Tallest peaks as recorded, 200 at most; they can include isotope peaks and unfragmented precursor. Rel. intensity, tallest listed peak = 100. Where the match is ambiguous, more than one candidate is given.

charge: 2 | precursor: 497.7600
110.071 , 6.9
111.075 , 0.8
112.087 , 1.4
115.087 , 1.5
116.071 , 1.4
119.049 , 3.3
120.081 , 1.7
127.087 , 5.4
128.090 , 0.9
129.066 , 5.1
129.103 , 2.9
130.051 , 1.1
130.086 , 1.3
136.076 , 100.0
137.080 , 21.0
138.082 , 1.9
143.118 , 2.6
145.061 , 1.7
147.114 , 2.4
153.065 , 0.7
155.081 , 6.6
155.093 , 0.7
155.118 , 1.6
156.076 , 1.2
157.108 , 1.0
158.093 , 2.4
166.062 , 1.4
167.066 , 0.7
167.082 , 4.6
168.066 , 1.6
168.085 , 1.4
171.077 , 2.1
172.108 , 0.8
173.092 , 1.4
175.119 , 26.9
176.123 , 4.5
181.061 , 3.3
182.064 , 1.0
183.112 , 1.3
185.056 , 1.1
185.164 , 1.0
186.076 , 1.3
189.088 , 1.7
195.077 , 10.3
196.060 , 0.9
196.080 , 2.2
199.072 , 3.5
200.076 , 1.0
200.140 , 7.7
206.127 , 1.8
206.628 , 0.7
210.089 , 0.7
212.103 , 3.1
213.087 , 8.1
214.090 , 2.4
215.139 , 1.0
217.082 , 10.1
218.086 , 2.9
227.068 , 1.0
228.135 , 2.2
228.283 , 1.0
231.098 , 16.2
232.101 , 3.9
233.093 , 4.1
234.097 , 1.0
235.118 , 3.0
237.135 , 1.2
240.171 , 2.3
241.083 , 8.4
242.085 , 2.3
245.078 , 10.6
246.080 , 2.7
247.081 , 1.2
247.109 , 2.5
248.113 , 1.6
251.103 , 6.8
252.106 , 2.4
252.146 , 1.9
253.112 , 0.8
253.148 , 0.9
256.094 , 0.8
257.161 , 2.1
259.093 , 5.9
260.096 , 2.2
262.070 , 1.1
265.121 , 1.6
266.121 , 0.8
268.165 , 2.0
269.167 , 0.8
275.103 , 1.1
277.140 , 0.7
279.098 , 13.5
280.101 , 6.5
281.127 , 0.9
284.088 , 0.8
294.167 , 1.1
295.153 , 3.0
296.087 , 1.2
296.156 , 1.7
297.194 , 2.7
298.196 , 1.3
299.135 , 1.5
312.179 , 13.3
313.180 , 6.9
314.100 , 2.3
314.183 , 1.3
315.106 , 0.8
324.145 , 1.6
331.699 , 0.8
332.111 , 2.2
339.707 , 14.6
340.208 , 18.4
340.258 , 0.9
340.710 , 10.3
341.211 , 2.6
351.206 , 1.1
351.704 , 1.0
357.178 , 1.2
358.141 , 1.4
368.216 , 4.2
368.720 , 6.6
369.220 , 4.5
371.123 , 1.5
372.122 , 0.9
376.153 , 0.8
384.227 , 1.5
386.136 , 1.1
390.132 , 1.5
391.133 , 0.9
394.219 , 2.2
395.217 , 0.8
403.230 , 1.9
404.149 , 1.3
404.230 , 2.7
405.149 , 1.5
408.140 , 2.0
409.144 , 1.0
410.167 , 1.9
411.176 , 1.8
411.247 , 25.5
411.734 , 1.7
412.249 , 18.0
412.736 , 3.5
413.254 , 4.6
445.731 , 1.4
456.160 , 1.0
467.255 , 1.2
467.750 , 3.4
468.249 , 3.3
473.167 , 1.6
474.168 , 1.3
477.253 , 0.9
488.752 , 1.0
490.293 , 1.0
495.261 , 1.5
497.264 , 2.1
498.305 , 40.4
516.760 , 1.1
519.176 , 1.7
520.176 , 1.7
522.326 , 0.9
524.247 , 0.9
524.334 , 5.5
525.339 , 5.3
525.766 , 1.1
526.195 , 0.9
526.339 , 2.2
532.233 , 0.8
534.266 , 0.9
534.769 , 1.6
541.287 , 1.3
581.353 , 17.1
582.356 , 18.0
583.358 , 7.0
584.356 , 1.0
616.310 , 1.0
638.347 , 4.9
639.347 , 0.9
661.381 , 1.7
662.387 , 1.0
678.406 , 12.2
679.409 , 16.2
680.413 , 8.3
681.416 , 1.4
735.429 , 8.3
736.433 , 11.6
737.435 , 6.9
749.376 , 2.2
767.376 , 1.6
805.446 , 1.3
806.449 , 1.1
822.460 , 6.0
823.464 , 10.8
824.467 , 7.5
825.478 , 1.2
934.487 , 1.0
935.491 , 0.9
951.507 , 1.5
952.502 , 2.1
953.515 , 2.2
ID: NLEPHWAK
Estimated probability: 90%
Not ruled out: none found
Theoretical neutral mass: 993.5032 Da; Explained intensity: 5%; Bonds covered: 5 of 7; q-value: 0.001; Protein: protein disulfide-isomerase (A0A8R1WL22); Precursor neutral mass: 993.505 Da; Order not fixed by the main ion series: N1-L2, W6-A7
Fragment matches: 147.114 is y1, 404.230 is y3, 541.287 is y4, 638.347 is y5, 767.376 is y6, 228.135 is b2, 357.178 is b3, 129.103 is y1-H2O, 130.086 is y1-NH3, 749.376 is y6-H2O, 200.140 is a2, 488.752 is prec-H2O++, 110.071 is H immonium, 111.075 is H immonium isotope, 639.347 is y5 isotope
Further peaks fit a co-eluting peptide: EEYDESGPGIVHR, charge 3, m/z 496.56; its peaks: 175.119 is y1, 259.093 is b2, 312.179 is y2, 411.247 is y3, 524.334 is y4, 581.353 is y5, 678.406 is y6, 735.429 is y7, 822.460 is y8, 951.507 is y9

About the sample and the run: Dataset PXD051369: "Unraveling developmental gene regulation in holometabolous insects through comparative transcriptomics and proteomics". The sample material stems from Bombyx mori. Recorded for this sample: material: whole animal; time: pupa, day 3 post-pupation; stage: pupa. Digestion enzyme: trypsin. The instrument was Orbitrap Exploris 480, and the fragmentation method was HCD.